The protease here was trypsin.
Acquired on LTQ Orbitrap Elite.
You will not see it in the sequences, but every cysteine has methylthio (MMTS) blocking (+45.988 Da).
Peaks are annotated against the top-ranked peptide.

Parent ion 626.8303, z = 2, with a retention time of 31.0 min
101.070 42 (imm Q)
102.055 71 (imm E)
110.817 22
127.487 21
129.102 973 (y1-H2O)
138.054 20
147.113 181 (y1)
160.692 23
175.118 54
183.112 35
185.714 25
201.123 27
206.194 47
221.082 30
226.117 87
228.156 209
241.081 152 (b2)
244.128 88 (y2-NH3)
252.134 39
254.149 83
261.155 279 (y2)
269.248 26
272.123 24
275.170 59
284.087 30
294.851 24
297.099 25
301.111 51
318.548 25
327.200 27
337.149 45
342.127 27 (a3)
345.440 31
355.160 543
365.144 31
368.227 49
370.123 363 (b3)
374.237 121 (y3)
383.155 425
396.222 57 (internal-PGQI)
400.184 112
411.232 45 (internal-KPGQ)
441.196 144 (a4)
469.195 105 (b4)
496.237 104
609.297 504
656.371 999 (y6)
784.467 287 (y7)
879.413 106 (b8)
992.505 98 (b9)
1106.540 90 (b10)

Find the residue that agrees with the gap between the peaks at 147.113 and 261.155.
Measured gap 114.042 versus residue mass 114.043: a match to asparagine (N).

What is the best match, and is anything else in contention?
#1 (pyro)-QEEVKPGQINK (99%)

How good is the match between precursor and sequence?
Error in ppm: +0.1 (calculated m/z 626.8302).

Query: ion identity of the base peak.
The peak at m/z 656.371 comes from y6, that is, the last 6 residues (PGQINK), charge 1+.